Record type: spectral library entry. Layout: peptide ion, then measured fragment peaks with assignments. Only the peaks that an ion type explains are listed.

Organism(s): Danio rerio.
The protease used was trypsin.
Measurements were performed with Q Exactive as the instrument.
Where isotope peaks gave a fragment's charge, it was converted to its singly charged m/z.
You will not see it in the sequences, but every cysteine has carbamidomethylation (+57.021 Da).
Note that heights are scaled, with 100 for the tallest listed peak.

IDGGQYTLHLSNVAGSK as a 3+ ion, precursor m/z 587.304
[
[101.0712,17%] <Imm-Q>
[110.0714,29%] <Imm-H>
[129.1022,27%] <y1-18>
[130.0862,16%] <y1-17>
[136.0758,23%] <Imm-Y>
[147.1126,30%] <y1>
[171.1122,4%] <VA internal>
[186.0877,11%] <GQ internal>
[186.1232,18%] <NV-28 internal>
[187.1440,6%] <TL-28 internal>
[201.1231,53%] <a2>
[214.1180,4%] <NV internal>
[215.1393,5%] <TL internal>
[216.1350,6%] <y2-18>
[229.1179,33%] <b2>
[230.0777,7%] <DGG internal>
[234.1447,15%] <y2>
[243.1099,12%] <GGQ internal>
[251.1498,9%] <LH internal>
[291.1659,24%] <y3>
[358.1350,7%] <DGGQ internal>
[362.2028,23%] <y4>
[461.2729,5%] <y5>
[575.3081,7%] <y6>
[662.3464,30%] <y7>
[775.4257,28%] <y8>
[814.9114,13%] <y16-18^2>
[815.4061,14%] <y16-18^2 13C>
[912.4882,63%] <y9>
[1025.5736,17%] <y10>
[1126.6215,19%] <y11>
[1289.6848,19%] <y12>
[1399.7220,7%] <y13-18>
[1474.7563,13%] <y14>
[1531.7848,77%] <y15>
[1646.8127,100%] <y16>
]
Reliability: confident

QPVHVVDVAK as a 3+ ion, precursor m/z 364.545
[
[101.0713,9%] <a1>
[110.0715,70%] <Imm-H>
[129.1023,97%] <y1-18>
[130.0863,74%] <y1-17>
[147.1127,100%] <y1>
[187.1077,21%] <VD-28 internal>
[197.1281,7%] <PV internal>
[200.1390,13%] <y2-18>
[201.1231,8%] <y2-17>
[208.1079,19%] <b2-18>
[209.0912,13%] <b2-17>
[209.1407,14%] <VH-28 internal>
[215.1025,21%] <VD internal>
[218.1497,60%] <y2>
[222.6211,33%] <b4-18^2>
[226.1182,7%] <b2>
[237.1344,23%] <VH internal>
[314.1695,23%] <VVD internal>
[317.2178,31%] <y3>
[432.2455,52%] <y4>
[444.2347,58%] <b4-18>
[445.2195,52%] <b4-17>
[451.2294,9%] <HVVD internal>
[531.3132,35%] <y5>
[543.3024,26%] <b5-18>
[544.2887,38%] <b5-17>
[630.3797,19%] <y6>
[642.3737,8%] <b6-18>
[757.3977,97%] <b7-18>
[758.3874,30%] <b7-17>
[767.4407,29%] <y7>
]
Reliability: confident

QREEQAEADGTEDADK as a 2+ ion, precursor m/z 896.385
[
[129.1020,5%] <y1-18>
[130.0867,4%] <y1-17>
[147.1127,9%] <y1>
[244.1287,1%] <y2-18>
[262.1397,8%] <y2>
[268.1406,1%] <b2-17>
[333.1762,7%] <y3>
[448.2024,5%] <y4>
[543.2513,2%] <b4>
[577.2443,1%] <y5>
[671.3070,2%] <b5>
[721.2974,1%] <b13-18^2>
[735.3143,11%] <y7>
[742.3495,1%] <b6>
[850.3500,1%] <y8>
[854.3664,1%] <b7-17>
[871.3887,5%] <b7>
[921.3784,2%] <y9>
[942.4266,1%] <b8>
[1039.4456,1%] <b9-18>
[1040.4309,2%] <b9-17>
[1057.4480,10%] <b9>
[1344.5774,1%] <b12>
[1442.5576,1%] <b13-17>
[1459.6005,4%] <b13>
[1530.6206,1%] <b14>
[1627.6440,2%] <b15-18>
[1645.6410,2%] <b15>
[1791.7599,100%] <precursor>
]
Reliability: confident

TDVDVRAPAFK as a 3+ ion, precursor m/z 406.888
[
[120.0809,88%] <Imm-F>
[129.1022,75%] <y1-18>
[130.0862,59%] <y1-17>
[141.1017,5%] <AP-28 internal>
[147.1127,83%] <y1>
[169.0968,7%] <AP internal>
[187.1075,34%] <DV-28 internal>
[189.0868,29%] <a2>
[199.0706,5%] <b2-18>
[215.1026,9%] <DV internal>
[217.0817,28%] <b2>
[276.1728,4%] <y2-18>
[294.1810,23%] <y2>
[330.1298,5%] <DVD internal>
[788.4769,100%] <y7>
[903.5034,32%] <y8>
[1002.5704,33%] <y9>
[1117.5978,34%] <y10>
]
Reliability: confident